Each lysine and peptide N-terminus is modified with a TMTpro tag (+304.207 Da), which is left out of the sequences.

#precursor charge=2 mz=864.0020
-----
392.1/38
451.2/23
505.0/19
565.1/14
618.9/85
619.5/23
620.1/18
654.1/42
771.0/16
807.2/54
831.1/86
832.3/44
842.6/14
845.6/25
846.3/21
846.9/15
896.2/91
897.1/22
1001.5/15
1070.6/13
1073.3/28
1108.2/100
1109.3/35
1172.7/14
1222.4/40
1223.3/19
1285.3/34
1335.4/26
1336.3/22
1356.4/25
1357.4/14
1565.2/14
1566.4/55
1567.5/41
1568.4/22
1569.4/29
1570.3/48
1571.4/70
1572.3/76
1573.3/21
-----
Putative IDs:
  SLNPDLEVIAPVR - almost certain, 99%
Modifications: only the fixed ones; Elemental formula: C71[13C]7H132N18[15N]2O23; Calculated mass: 1725.9950 Da; Matched intensity: 55%; Bond coverage: 7 of 12; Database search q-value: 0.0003; Order not shown by the fragments: P4-D5, L6-E7, V8-I9, P11-R13
Fragment ions: y10 (1108.2), y8 (896.2), b5 (831.1), b3 (618.9), b5 iso1 (832.3), y6 (654.1), y11 (1222.4), y7++ or b1 (392.1), y10 iso1 (1109.3), b9 (1285.3), b7 (1073.3), y12 (1335.4), b10 (1356.4), y12 iso1 (1336.3), y8 iso1 (897.1), y11 iso1 (1223.3), b2 (505.0), b10 iso1 (1357.4)

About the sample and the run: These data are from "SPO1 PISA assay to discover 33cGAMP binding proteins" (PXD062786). Sampled organism(s): Bacillus phage SPO1. Conditions of this sample: material: phage-infected cell lysate; extract: soluble protein after heat treatment (PISA); multiplexed conditions: buffer control, 3′3′-cGAMP 200 µM, 3′3′-cGG 200 µM; heat gradient 48–58 °C. Protein digestion was performed with trypsin. Instrument used: Orbitrap Eclipse. Fragmentation used: CID. Expect fragment mass errors of up to 0.5 m/z.